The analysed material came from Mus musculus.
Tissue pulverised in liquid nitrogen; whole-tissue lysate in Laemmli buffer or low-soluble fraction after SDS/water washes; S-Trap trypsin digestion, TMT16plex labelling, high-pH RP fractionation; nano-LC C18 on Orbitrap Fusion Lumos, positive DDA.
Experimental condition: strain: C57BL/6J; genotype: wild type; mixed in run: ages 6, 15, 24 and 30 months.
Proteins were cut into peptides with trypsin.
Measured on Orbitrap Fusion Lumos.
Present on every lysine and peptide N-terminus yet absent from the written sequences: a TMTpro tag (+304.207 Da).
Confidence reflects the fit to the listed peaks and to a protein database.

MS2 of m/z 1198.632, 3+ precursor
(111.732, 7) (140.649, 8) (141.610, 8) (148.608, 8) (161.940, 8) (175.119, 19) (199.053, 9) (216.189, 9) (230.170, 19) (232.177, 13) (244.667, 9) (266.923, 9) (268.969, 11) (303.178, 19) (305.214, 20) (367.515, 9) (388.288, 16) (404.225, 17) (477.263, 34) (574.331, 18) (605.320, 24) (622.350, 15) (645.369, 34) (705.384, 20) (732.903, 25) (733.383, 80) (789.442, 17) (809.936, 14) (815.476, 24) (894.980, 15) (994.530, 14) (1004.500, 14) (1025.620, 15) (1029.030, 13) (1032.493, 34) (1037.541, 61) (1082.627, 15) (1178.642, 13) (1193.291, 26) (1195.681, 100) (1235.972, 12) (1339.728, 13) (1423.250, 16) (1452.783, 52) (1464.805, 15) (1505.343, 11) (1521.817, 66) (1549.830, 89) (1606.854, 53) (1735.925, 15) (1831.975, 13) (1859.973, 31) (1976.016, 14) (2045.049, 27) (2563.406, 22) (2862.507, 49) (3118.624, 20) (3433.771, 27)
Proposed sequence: GDAGQP[Oxidation]GEKGPP[Oxidation]GAQGPP[Oxidation]GSP[Oxidation]GPLGIAGLTGAR
Reliability: medium
Lower-ranked matches: none close
Peak identities: {"y1": 175.119, "y3": 303.178, "whole tag": 305.214, "y4": 404.225, "b2": 477.263, "y6": 574.331, "b4": 605.320, "y7": 645.369, "a5": 705.384, "b9++": 732.903, "b5": 733.383, "P[Oxidation]GEKG internal": 789.442, "b11++": 809.936, "y9": 815.476, "b13++": 894.980, "b15++": 994.530, "a8": 1004.500, "y11": 1025.620, "b8": 1032.493, "y12": 1082.627, "y13-NH3": 1178.642, "y13": 1195.681, "y15": 1339.728, "y16": 1452.783, "b9": 1464.805, "b10": 1521.817, "y17": 1549.830, "y18": 1606.854, "a14": 1831.975, "b14": 1859.973, "y22": 1976.016, "b16": 2045.049}